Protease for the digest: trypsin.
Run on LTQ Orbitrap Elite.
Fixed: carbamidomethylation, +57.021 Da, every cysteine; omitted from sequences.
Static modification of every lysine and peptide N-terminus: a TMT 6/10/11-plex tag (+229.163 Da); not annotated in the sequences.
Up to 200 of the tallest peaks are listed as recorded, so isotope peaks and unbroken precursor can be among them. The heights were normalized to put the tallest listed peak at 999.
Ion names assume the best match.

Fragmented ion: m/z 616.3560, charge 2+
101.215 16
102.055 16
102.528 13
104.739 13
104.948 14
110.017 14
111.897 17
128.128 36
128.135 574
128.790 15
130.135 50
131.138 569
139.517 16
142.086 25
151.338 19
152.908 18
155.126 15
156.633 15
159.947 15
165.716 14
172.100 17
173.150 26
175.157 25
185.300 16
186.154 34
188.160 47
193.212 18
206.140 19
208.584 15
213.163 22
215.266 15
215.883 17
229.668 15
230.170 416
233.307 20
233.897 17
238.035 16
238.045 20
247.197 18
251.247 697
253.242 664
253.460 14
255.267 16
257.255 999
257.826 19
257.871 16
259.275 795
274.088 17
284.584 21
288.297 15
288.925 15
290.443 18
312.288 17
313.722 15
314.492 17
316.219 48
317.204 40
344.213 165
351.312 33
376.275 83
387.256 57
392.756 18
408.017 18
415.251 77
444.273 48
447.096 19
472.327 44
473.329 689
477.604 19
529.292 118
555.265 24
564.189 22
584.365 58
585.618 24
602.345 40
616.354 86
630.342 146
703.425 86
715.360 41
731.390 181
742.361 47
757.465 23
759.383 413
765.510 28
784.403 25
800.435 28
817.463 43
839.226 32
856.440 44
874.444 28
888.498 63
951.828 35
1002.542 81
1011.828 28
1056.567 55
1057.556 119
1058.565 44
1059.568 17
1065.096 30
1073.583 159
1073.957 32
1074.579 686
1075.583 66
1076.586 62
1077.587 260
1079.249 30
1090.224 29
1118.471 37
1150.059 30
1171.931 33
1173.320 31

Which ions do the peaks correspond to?
376.275 -> y1 | 473.329 -> y2 | 703.425 -> y4 | 817.463 -> y5 | 888.498 -> y6 | 344.213 -> b1 | 415.251 -> b2 | 529.292 -> b3 | 630.342 -> b4 | 759.383 -> b5 | 856.440 -> b6 | 584.365 -> y3-H2O | 800.435 -> y5-NH3 | 742.361 -> b5-NH3 | 316.219 -> a1 | 387.256 -> a2 | 602.345 -> a4 | 731.390 -> a5 | 616.354 -> parent²⁺ | 102.055 -> immonium E | 230.170 -> tag ion | 128.128 -> reporter | 128.135 -> reporter | 130.135 -> reporter | 131.138 -> reporter

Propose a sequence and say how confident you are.
NANTEPK [very high]

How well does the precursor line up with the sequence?
The calculated m/z comes out at 616.3560, for an error of 0.0 ppm.

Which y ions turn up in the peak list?
y1, y2, y4, y5 and y6.